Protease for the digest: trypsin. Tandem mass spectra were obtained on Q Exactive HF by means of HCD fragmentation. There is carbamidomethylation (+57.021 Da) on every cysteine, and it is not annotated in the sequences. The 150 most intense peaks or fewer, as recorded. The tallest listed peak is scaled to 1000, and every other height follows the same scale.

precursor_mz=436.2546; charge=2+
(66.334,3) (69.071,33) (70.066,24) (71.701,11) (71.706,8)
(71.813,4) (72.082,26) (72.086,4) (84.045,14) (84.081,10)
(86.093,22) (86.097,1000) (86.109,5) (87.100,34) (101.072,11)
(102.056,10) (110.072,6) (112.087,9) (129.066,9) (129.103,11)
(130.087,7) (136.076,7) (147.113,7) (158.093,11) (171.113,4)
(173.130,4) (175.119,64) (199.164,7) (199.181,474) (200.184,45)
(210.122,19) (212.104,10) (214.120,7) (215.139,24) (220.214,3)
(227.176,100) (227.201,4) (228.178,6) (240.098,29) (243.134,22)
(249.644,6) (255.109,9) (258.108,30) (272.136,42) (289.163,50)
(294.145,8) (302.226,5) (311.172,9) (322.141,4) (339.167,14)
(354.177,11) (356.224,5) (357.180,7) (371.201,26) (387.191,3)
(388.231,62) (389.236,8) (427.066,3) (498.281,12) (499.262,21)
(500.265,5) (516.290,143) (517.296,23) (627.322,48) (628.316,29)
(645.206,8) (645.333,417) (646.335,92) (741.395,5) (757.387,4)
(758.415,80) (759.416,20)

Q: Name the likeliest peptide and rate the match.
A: IIEQVNR (confident, 99%)

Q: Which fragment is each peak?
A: Imm-V = 72.082 | Imm-E-H2O = 84.045 | Imm-L/I = 86.097 | Imm-L/I iso1 = 87.100 | Imm-Q = 101.072 | Imm-E = 102.056 | Imm-R-NH3 = 112.087 | y1-NH3 = 158.093 | y1 = 175.119 | a2 = 199.181 | a2 iso1 = 200.184 | VN internal = 214.120 | IE-CO internal = 215.139 | b2 = 227.176 | b2 iso1 = 228.178 | EQ-H2O internal = 240.098 | IE internal = 243.134 | EQ internal = 258.108 | y2-NH3 = 272.136 | y2 = 289.163 | EQV-H2O internal = 339.167 | EQV internal = 357.180 | y3-NH3 = 371.201 | y3 = 388.231 | y3 iso1 = 389.236 | y4-H2O = 498.281 | y4-NH3 = 499.262 | y4-NH3 iso1 = 500.265 | y4 = 516.290 | y4 iso1 = 517.296 | y5-H2O = 627.322 | y5 = 645.333 | y5 iso1 = 646.335 | y6-NH3 = 741.395 | y6 = 758.415 | y6 iso1 = 759.416

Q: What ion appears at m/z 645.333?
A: That peak, m/z 645.333, is y5: the last 5 residues (EQVNR), charge 1+.

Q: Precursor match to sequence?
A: Theory gives m/z 436.2534; the error is then +2.7 ppm.